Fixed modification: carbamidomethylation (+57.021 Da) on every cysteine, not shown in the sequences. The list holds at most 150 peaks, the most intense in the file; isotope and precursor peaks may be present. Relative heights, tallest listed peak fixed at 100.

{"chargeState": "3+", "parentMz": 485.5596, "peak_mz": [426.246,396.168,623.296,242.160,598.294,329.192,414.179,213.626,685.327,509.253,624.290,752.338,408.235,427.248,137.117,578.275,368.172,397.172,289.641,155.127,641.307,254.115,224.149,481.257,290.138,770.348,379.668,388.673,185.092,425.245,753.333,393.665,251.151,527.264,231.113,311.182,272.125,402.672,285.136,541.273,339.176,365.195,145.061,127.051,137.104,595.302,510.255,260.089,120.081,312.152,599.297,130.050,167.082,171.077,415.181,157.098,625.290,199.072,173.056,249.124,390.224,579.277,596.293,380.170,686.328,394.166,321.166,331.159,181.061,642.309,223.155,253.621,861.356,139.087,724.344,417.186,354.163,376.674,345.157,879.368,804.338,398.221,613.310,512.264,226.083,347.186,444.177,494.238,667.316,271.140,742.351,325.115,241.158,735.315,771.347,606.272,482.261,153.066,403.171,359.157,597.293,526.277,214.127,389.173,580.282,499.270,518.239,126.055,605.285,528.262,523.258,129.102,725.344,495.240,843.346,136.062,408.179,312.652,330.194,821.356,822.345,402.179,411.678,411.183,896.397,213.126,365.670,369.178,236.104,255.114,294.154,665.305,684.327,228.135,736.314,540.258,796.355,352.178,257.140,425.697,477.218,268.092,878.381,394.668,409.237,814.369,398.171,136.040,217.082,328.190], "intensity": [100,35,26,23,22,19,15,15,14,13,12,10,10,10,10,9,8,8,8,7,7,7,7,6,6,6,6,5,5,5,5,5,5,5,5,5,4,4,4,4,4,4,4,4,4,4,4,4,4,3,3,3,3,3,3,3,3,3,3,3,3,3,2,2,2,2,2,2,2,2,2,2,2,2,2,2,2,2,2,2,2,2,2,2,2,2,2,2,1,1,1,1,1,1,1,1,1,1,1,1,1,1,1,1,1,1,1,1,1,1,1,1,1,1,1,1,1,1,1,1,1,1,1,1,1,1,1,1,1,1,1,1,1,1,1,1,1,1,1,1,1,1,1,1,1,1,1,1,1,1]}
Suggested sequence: EFHLNESGDPSSK[+8.0142]
Probability correct: 0.99
Formula: C55[13C]6H91N15[15N]2O24
Monoisotopic mass: 1453.6565 Da
Error: +0.3 ppm
Order taken from the database: E1-H3
Peak assignments: 155.127 = y1 +K[+8.0142]; 242.160 = y2 +S; 329.192 = y3 +S; 426.246 = y4 +P; 213.626 = y4++; 541.273 = y5 +D; 271.140 = y5++; 598.294 = y6 +G; 685.327 = y7 +S; 814.369 = y8 +E; 414.179 = b3 +EFH; 527.264 = b4 +L; 641.307 = b5 +N; 770.348 = b6 +E; 137.117 = y1-H2O; 224.149 = y2-H2O; 311.182 = y3-H2O; 408.235 = y4-H2O; 523.258 = y5-H2O; 667.316 = y7-H2O; 796.355 = y8-H2O; 396.168 = b3-H2O; 509.253 = b4-H2O; 623.296 = b5-H2O; 312.152 = b5-H2O++; 752.338 = b6-H2O; 376.674 = b6-H2O++; 896.397 = b8-H2O; 249.124 = a2; 499.270 = a4; 613.310 = a5; 742.351 = a6; 127.051 = SG-H2O internal; 145.061 = SG internal; 157.098 = PS-CO internal; 167.082 = PS-H2O internal; 173.056 = GD internal; 185.092 = PS internal; 199.072 = ES-H2O internal; 217.082 = ES internal; 223.155 = HL-CO internal; 228.135 = LN internal; 251.151 = HL internal; 254.115 = PSS-H2O internal; 257.140 = FH-CO internal; 260.089 = SGD internal; 272.125 = PSS internal; 285.136 = FH internal; 365.195 = HLN internal; 398.221 = FHL internal; 494.238 = HLNE internal; 512.264 = FHLN internal; 120.081 = Imm-F; 214.127 = y4++ 13C; 255.114 = PSS-H2O internal 13C; 312.652 = b5-H2O++ 13C; 330.194 = y3 13C; 397.172 = b3-H2O 13C; 398.171 = b3-H2O 13C2; 409.237 = y4-H2O 13C; 415.181 = b3 13C; 427.248 = y4 13C; 510.255 = b4-H2O 13C; 528.262 = b4 13C; 599.297 = y6 13C; 624.290 = b5-H2O 13C; 625.290 = b5-H2O 13C2; 642.309 = b5 13C; 686.328 = y7 13C; 753.333 = b6-H2O 13C; 771.347 = b6 13C

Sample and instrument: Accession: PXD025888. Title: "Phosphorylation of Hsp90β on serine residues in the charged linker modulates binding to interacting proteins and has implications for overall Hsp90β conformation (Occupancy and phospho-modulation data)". Source organism: Homo sapiens. Acquisition instrument: Orbitrap Fusion.